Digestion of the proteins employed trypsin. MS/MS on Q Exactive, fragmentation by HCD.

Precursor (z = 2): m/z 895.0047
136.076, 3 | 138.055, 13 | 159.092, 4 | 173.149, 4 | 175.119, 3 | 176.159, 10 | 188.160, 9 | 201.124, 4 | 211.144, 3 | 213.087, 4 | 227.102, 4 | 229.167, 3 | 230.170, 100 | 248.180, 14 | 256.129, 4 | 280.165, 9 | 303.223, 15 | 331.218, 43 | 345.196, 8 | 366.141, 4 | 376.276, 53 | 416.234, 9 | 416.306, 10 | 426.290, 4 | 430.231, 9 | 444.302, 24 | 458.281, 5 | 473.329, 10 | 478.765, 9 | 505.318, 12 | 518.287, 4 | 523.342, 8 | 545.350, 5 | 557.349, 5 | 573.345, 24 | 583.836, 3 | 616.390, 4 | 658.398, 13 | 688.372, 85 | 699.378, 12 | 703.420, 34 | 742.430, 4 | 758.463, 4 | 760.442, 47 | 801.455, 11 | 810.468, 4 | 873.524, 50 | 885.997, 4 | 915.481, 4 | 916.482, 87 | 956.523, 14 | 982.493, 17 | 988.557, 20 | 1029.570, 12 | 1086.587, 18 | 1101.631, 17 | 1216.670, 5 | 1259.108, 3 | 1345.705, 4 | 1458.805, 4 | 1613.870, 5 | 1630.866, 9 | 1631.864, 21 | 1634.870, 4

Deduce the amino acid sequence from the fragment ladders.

Taking the precursor at m/z 895.0047 with its charge of 2+, we get a neutral mass of 1787.995 Da.

For the y series, read from the C-terminus and start from water plus a proton (19.018):
y1 376.276: +357.258 = K(+229.16)
y2 505.318: +129.042 = E
y4 703.420: +198.102 = a gap (could be P + T, in either order)
y5 760.442: +57.022 = G
y6 873.524: +113.082 = L/I
y7 988.557: +115.033 = D
y8 1101.631: +113.074 = L/I
y9 1216.670: +115.039 = D
y10 1345.705: +129.035 = E
Delta (MH+ - last y): 443.30 = a gap (could be L/I + T, after taking off the terminal +229.16, in either order)

b series, read from the N-terminus, starting from a proton (1.007):
b1 331.218: +330.211 = T with the terminal +229.16
b2 444.302: +113.084 = L/I
b3 573.345: +129.043 = E
b4 688.372: +115.027 = D
b5 801.455: +113.083 = L/I
b6 916.482: +115.027 = D
b7 1029.570: +113.088 = L/I
b8 1086.587: +57.017 = G

These singly charged ions give only part of the sequence: (+229.16)-TLEDLDLG{198.102}EK(+229.16). L stands for leucine or isoleucine, which have the same mass.

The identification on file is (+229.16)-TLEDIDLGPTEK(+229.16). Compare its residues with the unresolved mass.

198.102: PT, 198.100 by calculation
Peptide mass: 1787.992 Da (calculated).

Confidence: 99%
Fragment annotation: {"230.170": "tag ion", "256.129": "int GPT", "303.223": "a1", "331.218": "b1", "376.276": "y1", "416.306": "a2", "426.290": "b2-H2O", "444.302": "b2", "505.318": "y2", "545.350": "a3", "573.345": "b3", "688.372": "b4", "703.420": "y4", "742.430": "y5-H2O", "760.442": "y5", "801.455": "b5", "873.524": "y6", "885.997": "precursor-H2O++", "916.482": "b6", "988.557": "y7", "1029.570": "b7", "1086.587": "b8", "1101.631": "y8", "1216.670": "y9", "1345.705": "y10"}